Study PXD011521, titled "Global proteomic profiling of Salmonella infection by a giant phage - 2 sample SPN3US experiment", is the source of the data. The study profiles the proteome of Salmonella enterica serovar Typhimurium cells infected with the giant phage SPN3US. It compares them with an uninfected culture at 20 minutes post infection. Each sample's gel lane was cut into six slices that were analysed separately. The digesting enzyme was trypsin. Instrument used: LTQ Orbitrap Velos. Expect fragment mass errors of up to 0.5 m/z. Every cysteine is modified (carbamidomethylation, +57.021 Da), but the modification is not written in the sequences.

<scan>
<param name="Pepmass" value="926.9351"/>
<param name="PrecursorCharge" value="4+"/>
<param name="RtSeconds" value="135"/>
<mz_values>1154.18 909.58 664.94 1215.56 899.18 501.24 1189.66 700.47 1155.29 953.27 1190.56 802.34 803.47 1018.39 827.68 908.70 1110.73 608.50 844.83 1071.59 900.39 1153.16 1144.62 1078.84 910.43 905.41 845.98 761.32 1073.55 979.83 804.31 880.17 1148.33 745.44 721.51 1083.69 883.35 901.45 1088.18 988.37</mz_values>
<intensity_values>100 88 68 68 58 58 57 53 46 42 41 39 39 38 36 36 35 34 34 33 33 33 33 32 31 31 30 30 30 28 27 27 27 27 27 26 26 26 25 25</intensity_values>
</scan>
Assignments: {"988.37": "y18 2+", "827.68": "b9 or y15 2+"}
ID: LGGAQEIASAVAFLASDEASYITGETLHVNGGM(ox)YM(ox)V - low, 60% or another sequence or form - low, 40%
Precursor neutral mass: 3703.711 Da